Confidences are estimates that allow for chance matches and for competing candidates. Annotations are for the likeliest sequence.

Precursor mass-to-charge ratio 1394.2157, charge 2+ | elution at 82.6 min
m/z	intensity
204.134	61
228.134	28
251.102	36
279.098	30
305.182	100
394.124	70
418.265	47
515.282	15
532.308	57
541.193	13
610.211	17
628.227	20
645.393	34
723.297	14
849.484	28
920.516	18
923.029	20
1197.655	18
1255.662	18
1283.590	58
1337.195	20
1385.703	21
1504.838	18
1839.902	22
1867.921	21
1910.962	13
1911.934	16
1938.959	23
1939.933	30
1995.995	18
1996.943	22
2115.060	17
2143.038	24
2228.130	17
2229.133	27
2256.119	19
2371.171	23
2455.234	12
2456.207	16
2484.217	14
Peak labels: 204.134 y2, 228.134 int LN, 251.102 a2, 279.098 b2, 305.182 y3, 394.124 b3, 418.265 y4, 515.282 y5-NH3, 532.308 y5, 541.193 b4, 610.211 b5-H2O, 628.227 b5, 645.393 y6, 723.297 b6-H2O, 849.484 y8, 920.516 y9, 923.029 y18++, 1197.655 y23++, 1283.590 b11, 1385.703 parent-NH3++, 1504.838 y15, 1839.902 a17, 1867.921 b17, 1910.962 a18, 1938.959 b18, 2143.038 b20, 2228.130 a21, 2229.133 a21 isotope, 2256.119 b21
Peptide candidates:
1) DYDFSISDALRPLTSSVAGFLNLTGK | 99%
Molecular formula: C125H195N31O41
Monoisotopic mass: 2786.4127 Da
Precursor error: +1.5 ppm
Share of listed intensity explained: 81%
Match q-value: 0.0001
Residues whose order the peaks leave open: D1-Y2, I6-D8, A9-R11, P12-V17, G19-F20, G25-K26

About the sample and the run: organism=Escherichia coli. Protease for the digest: trypsin. Instrument: Q Exactive; fragmentation: HCD.